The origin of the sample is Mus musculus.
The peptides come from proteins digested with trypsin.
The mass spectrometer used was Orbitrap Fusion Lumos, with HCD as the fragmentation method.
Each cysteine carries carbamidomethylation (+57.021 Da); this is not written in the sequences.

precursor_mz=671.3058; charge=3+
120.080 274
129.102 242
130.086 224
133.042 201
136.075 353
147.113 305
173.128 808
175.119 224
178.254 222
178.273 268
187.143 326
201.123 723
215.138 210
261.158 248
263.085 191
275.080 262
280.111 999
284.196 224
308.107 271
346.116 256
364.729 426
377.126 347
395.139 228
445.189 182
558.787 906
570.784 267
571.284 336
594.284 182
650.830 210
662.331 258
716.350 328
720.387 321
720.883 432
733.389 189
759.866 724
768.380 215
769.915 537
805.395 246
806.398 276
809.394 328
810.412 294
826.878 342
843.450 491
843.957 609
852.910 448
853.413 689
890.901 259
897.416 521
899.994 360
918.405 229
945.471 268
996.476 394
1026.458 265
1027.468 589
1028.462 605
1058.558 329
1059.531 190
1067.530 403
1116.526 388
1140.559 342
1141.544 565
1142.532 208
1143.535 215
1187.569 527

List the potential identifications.
CFSVSMLAGPNDRSDVEK
Estimated confidence: good

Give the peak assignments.
147.113 y_1; 733.389 y_6; 1116.526 y_10; 1187.569 y_11; 594.284 y_11 2+; 650.830 y_12 2+; 716.350 y_13 2+; 759.866 y_14 2+; 809.394 y_15 2+; 852.910 y_16 2+; 308.107 b_2; 395.139 b_3; 129.102 y_1-H2O; 130.086 y_1-NH3; 377.126 b_3-H2O; 133.042 a_1; 280.111 a_2; 120.080 immonium F; 853.413 y_16 2+ M+1
Looks chimeric with: NCAVEFNFGQR, charge 2, m/z 671.30; its peaks: 175.119 y_1; 275.080 b_2; 346.116 b_3; 445.189 b_4; 768.380 y_6; 1067.530 y_9